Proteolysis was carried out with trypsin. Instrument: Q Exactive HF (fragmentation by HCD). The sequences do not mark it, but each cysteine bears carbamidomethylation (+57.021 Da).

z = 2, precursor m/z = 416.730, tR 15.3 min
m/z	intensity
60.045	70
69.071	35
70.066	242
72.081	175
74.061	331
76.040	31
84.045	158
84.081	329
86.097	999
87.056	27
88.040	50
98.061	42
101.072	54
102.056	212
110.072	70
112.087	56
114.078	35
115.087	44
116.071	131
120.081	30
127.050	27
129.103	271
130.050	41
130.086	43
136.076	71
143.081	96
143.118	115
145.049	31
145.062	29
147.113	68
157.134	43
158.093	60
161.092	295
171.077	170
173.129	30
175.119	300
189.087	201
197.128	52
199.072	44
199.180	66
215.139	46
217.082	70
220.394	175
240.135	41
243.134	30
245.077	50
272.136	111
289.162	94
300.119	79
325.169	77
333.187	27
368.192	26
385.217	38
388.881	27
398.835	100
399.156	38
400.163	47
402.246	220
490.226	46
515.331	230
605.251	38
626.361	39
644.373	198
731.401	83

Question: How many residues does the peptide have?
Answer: Residue count: 7.

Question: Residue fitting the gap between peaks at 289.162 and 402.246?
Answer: Difference 113.084, in line with leucine or isoleucine (L/I) (residue mass 113.084).

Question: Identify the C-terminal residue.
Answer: Arginine (R)

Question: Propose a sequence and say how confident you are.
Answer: TSEIINR (0.99)

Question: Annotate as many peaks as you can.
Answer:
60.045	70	imm. S
69.071	35	unassigned
70.066	242	unassigned
72.081	175	unassigned
74.061	331	a1
76.040	31	unassigned
84.045	158	imm. E-H2O
84.081	329	unassigned
86.097	999	imm. L/I
87.056	27	imm. N
88.040	50	unassigned
98.061	42	unassigned
101.072	54	unassigned
102.056	212	imm. E
110.072	70	unassigned
112.087	56	imm. R-NH3
114.078	35	unassigned
115.087	44	unassigned
116.071	131	unassigned
120.081	30	unassigned
127.050	27	unassigned
129.103	271	unassigned
130.050	41	unassigned
130.086	43	unassigned
136.076	71	unassigned
143.081	96	unassigned
143.118	115	unassigned
145.049	31	unassigned
145.062	29	unassigned
147.113	68	unassigned
157.134	43	unassigned
158.093	60	y1-NH3
161.092	295	a2
171.077	170	b2-H2O
173.129	30	unassigned
175.119	300	y1
189.087	201	b2
197.128	52	unassigned
199.072	44	internal-SE-H2O
199.180	66	unassigned
215.139	46	internal-EI-CO
217.082	70	internal-SE
220.394	175	unassigned
240.135	41	unassigned
243.134	30	internal-EI
245.077	50	unassigned
272.136	111	y2-NH3
289.162	94	y2
300.119	79	b3-H2O
325.169	77	unassigned
333.187	27	unassigned
368.192	26	unassigned
385.217	38	y3-NH3
388.881	27	unassigned
398.835	100	unassigned
399.156	38	unassigned
400.163	47	unassigned
402.246	220	y3
490.226	46	unassigned
515.331	230	y4
605.251	38	unassigned
626.361	39	y5-H2O
644.373	198	y5
731.401	83	y6

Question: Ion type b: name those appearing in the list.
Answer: b2.

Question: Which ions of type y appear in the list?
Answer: y1, y2, y3, y4, y5 and y6.

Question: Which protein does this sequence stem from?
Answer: ethanolamine kinase (PF3D7_1124600, Q8IIB7), residues 144 to 150.